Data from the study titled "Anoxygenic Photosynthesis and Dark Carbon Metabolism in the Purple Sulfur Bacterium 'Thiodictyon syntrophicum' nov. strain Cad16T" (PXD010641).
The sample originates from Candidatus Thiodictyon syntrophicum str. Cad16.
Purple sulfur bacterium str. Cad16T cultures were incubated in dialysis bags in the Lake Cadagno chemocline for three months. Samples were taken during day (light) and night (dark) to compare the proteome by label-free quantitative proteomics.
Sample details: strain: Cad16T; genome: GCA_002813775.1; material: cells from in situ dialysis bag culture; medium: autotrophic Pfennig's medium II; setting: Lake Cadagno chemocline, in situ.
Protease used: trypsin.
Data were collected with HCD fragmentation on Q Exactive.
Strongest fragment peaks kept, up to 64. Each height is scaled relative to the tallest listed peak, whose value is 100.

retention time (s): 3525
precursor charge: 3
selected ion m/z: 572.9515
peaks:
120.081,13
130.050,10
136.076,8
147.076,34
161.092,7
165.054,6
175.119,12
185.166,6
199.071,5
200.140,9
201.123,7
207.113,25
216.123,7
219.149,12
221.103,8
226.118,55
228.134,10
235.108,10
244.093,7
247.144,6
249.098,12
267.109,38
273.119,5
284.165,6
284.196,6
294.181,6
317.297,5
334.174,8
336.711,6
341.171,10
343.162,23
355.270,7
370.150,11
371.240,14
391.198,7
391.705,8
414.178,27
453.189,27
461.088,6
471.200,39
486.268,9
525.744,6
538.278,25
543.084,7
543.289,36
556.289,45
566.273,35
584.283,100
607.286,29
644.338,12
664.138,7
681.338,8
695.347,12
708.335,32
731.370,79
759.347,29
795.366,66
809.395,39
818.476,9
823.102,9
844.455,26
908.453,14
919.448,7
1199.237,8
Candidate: EHFGIPQISTGDM(+15.99)LR [high]
Modified residues: oxidation on M13; Mass error: +1.5 ppm; Backbone bonds with an ion: 10 of 14; From protein: Adenylate kinase (adk, A0A2K8UGF3); Residues: 22-36; Measured neutral mass: 1715.833 Da
Peak annotations:
immonium F 120.081
y1 175.119
IS internal 201.123
PQ internal 226.118
b2-H2O 249.098
b2 267.109
b6++ 341.171
y3-CH4SO 371.240
b3 414.178
b4-H2O 453.189
b4 471.200
y4-CH4SO 486.268
y5-CH4SO 543.289
a5 556.289
b5-H2O 566.273
b5 584.283
y5 607.286
y6-CH4SO 644.338
b6 681.338
y6 708.335
y7-CH4SO 731.370
y7 795.366
b7 809.395
y8-CH4SO 844.455
y8 908.453